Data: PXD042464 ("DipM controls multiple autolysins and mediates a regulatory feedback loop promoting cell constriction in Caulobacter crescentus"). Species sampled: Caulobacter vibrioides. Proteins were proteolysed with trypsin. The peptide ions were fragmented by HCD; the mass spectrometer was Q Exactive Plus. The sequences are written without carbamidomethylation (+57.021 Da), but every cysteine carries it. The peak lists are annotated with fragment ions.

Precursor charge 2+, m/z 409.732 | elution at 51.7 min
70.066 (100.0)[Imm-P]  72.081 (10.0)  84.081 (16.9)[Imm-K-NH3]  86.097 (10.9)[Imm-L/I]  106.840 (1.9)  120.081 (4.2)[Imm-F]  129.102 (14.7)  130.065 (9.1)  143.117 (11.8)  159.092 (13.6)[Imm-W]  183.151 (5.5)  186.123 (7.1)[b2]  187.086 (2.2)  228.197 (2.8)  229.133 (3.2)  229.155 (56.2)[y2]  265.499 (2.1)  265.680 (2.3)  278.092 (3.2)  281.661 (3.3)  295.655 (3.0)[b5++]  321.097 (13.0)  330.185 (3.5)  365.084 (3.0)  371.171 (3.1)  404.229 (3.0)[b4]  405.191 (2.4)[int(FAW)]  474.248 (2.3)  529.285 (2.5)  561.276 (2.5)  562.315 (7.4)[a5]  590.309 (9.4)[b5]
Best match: GKFAWPL - 65%